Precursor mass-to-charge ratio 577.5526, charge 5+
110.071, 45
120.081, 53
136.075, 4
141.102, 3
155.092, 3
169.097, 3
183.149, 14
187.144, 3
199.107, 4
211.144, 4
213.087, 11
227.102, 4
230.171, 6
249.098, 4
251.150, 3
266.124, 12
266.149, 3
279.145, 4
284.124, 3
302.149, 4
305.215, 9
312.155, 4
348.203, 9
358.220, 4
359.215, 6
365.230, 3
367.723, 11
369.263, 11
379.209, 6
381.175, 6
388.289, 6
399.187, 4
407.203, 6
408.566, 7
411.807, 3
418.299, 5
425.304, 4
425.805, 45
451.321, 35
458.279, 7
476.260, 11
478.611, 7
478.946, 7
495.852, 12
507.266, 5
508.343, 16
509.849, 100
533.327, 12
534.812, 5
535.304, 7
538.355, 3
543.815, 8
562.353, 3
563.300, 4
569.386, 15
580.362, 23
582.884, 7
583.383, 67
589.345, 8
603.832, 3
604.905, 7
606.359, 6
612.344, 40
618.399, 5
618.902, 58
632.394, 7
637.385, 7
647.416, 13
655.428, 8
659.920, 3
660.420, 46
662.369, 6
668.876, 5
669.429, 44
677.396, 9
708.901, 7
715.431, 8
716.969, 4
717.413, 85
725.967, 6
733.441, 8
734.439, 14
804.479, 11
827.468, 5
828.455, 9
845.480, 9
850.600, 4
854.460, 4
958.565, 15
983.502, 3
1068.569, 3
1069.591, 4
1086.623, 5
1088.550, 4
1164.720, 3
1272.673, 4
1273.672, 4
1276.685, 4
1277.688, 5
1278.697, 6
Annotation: [(451.321, "y1 +K(tmtpro)"), (580.362, "y2 +E"), (359.215, "y3^2 +H"), (845.480, "y4 +Q"), (958.565, "y5 +L"), (1086.623, "y6 +Q"), (543.815, "y6^2"), (612.344, "y7^2 +H"), (408.566, "y7^3"), (478.611, "y9^3 +PI"), (369.263, "b1^2 +(tmtpro)-K(tmtpro)"), (850.600, "b2 +L"), (425.805, "b2^2"), (509.849, "b4^2 +PA"), (583.383, "b5^2 +F"), (618.902, "b6^2 +A"), (669.429, "b7^2 +T"), (725.967, "b8^2 +I"), (562.353, "y2-H2O"), (827.468, "y4-H2O"), (828.455, "y4-NH3"), (1069.591, "y6-NH3"), (534.812, "y6-H2O^2"), (535.304, "y6-NH3^2"), (603.832, "y7-NH3^2"), (708.901, "y9-NH3^2"), (660.420, "b7-H2O^2"), (716.969, "b8-H2O^2"), (141.102, "PA-CO internal"), (169.097, "PA internal"), (183.149, "LP-CO internal"), (211.144, "LP internal"), (251.150, "IH internal"), (266.124, "HQ internal"), (348.203, "PIH internal"), (379.209, "IHQ internal"), (476.260, "PIHQ internal"), (507.266, "HQLQ internal"), (589.345, "PIHQL internal"), (110.071, "imm(H)"), (120.081, "imm(F)"), (305.215, "tag ion"), (478.946, "y9^3 iso1")]
Putative peptide: (tmtpro)-K(tmtpro)LPAFATIPIHQLQHEK(tmtpro)
Conf.: very high, 99%
Mods: a TMTpro tag on the N-terminus, a TMTpro tag on K1 and a TMTpro tag on K17 | Chemical formula: C116[13C]21H222N28[15N]6O32 | Monoisotopic mass: 2882.7316 Da | Error: -1.7 ppm | Explained intensity: 64% | Cleavages seen: 14 of 16 | Protein: E3 ubiquitin-protein ligase ZNF598 (ZNF598, Q86UK7) | Residues whose order the peaks leave open: P3-A4, P9-I10

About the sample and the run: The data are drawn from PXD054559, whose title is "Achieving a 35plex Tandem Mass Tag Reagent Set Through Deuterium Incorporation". The sample comes from Homo sapiens. Experimental condition: material: cells. Proteolytic enzyme: trypsin. MS/MS fragmentation: HCD.